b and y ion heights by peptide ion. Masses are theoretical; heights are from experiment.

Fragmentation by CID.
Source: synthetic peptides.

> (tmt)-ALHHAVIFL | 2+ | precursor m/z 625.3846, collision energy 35
279.170 = 3 [y2]
301.207 = 1 [b1]
344.708 = 11 [b4 2+]
380.227 = 35 [b5 2+]
392.254 = 1 [y3]
414.291 = 1 [b2]
429.761 = 81 [b6 2+]
486.303 = 100 [b7 2+]
551.350 = 10 [b3]
559.837 = 55 [b8 2+]
688.409 = 5 [b4]
699.419 = 3 [y6]
759.446 = 7 [b5]
858.515 = 6 [b6]
949.562 = 2 [y8]
971.599 = 2 [b7]

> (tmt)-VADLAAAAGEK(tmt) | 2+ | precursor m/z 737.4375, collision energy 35
329.239 = 14 [b1]
376.276 = 21 [y1]
400.276 = 10 [b2]
505.318 = 6 [y2]
515.303 = 100 [b3]
562.340 = 33 [y3]
628.387 = 27 [b4]
633.377 = 30 [y4]
699.424 = 34 [b5]
704.414 = 31 [y5]
770.461 = 31 [b6]
775.451 = 34 [y6]
841.498 = 30 [b7]
846.488 = 34 [y7]
912.535 = 21 [b8]
959.572 = 74 [y8]
969.557 = 6 [b9]
1074.599 = 14 [y9]
1098.599 = 12 [b10]
1145.636 = 26 [y10]

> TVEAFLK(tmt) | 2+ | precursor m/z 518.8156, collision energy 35
201.123 = 13 [b2]
330.166 = 12 [b3]
376.276 = 100 [y1]
401.203 = 26 [b4]
418.758 = 37 [y5 2+]
468.292 = 4 [y6 2+]
489.360 = 79 [y2]
548.271 = 32 [b5]
636.428 = 37 [y3]
661.356 = 42 [b6]
707.465 = 19 [y4]
836.508 = 22 [y5]

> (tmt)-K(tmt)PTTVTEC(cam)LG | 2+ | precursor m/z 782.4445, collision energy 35
349.154 = 2 [y3]
493.326 = 9 [b5 2+]
543.850 = 10 [b6 2+]
587.428 = 19 [b1]
608.371 = 24 [b7 2+]
688.386 = 100 [b8 2+]
744.928 = 49 [b9 2+]
886.576 = 3 [b4]
977.461 = 7 [y9]
985.645 = 9 [b5]
1086.692 = 5 [b6]
1215.735 = 8 [b7]

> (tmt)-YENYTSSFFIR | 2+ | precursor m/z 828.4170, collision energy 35
288.203 = 5 [y2]
393.234 = 58 [b1]
435.271 = 13 [y3]
510.761 = 15 [y8 2+]
522.276 = 93 [b2]
582.340 = 18 [y4]
636.319 = 92 [b3]
669.372 = 23 [y5]
756.404 = 42 [y6]
799.382 = 77 [b4]
857.452 = 58 [y7]
900.430 = 37 [b5]
987.462 = 28 [b6]
1020.515 = 55 [y8]
1074.494 = 47 [b7]
1134.558 = 100 [y9]
1221.562 = 45 [b8]
1263.600 = 88 [y10]
1368.631 = 58 [b9]
1481.715 = 53 [b10]

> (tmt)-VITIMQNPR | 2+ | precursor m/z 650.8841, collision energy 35
272.172 = 12 [y2]
329.239 = 55 [b1]
386.215 = 4 [y3]
442.323 = 29 [b2]
514.273 = 8 [y4]
543.370 = 27 [b3]
645.314 = 11 [y5]
656.454 = 19 [b4]
758.398 = 20 [y6]
787.495 = 24 [b5]
859.445 = 62 [y7]
915.553 = 26 [b6]
972.530 = 100 [y8]
1029.596 = 34 [b7]
1126.649 = 3 [b8]

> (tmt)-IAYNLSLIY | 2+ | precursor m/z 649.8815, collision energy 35
295.165 = 29 [y2]
804.482 = 7 [b5]
891.514 = 7 [b6]
1004.598 = 100 [b7]

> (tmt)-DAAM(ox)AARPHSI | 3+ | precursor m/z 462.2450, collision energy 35
219.134 = 20 [y2]
345.197 = 6 [b1]
416.234 = 6 [b2]
466.745 = 11 [b7 2+]
487.271 = 34 [b3]
515.271 = 3 [b8 2+]
583.801 = 100 [b9 2+]
609.347 = 6 [y5]
627.317 = 20 [b10 2+]
634.307 = 9 [b4]
680.384 = 6 [y6]
751.421 = 9 [y7]